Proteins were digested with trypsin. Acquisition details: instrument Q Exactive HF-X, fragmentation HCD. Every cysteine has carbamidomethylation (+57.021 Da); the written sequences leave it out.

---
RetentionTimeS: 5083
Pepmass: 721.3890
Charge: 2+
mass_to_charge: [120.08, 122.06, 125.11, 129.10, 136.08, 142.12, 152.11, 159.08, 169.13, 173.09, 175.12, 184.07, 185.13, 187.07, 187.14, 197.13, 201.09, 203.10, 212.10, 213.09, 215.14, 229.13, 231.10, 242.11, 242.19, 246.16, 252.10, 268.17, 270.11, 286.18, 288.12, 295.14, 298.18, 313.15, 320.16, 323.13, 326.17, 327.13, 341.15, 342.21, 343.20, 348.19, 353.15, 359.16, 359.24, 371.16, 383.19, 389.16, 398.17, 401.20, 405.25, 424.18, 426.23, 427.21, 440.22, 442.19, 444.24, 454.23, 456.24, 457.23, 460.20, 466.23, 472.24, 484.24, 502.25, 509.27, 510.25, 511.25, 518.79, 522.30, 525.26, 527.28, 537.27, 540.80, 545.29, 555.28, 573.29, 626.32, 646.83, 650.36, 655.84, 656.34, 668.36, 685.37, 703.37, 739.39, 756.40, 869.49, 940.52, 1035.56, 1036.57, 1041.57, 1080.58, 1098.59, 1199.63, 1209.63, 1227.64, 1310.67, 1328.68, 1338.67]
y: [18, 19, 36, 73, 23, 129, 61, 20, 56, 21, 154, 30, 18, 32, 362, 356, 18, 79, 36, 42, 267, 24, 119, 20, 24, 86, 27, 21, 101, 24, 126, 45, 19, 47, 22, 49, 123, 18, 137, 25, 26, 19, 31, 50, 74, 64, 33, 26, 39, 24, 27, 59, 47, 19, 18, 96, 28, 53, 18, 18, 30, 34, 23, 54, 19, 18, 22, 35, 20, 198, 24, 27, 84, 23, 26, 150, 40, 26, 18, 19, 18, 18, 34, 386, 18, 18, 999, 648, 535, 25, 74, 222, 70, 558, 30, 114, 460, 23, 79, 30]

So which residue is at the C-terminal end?
Residue: arginine (R).

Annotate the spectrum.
{"y1 +R": 175.12, "y2 +A": 246.16, "y3 +L": 359.24, "y4 +Y": 522.30, "y5 +Y": 685.37, "y6 +A": 756.40, "y7 +I": 869.49, "y8 +A": 940.52, "y9 +T": 1041.57, "y10 +G": 1098.59, "y11 +E": 1227.64, "y12 +T": 1328.68, "b2 +LT": 215.14, "b4 +EG": 401.20, "b5 +T": 502.25, "b6 +A": 573.29, "y2-NH3": 229.13, "y3-NH3": 342.21, "y10-H2O": 1080.58, "y10-H2O++": 540.80, "y11-H2O": 1209.63, "y12-H2O": 1310.67, "y12-H2O++": 655.84, "b2-H2O": 197.13, "b3-H2O": 326.17, "b4-H2O": 383.19, "b5-H2O": 484.24, "b6-H2O": 555.28, "b7-H2O": 668.36, "a2": 187.14, "a6": 545.29, "int GT": 159.08, "int TA": 173.09, "int AI": 185.13, "int EG": 187.07, "int TE-CO": 203.10, "int TE-H2O": 213.09, "int TE": 231.10, "int TAI-H2O": 268.17, "int TEG-H2O": 270.11, "int TAI": 286.18, "int TEG": 288.12, "int YY": 327.13, "int GTAI": 343.20, "int IAY": 348.19, "int EGTA": 359.16, "int TEGT": 389.16, "int AYY": 398.17, "int YYL": 440.22, "int IAYY": 511.25, "immonium Y": 136.08, "y12-H2O++ isotope": 656.34}

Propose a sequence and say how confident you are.
LTEGTAIAYYLAR 99%

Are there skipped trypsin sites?
No, none.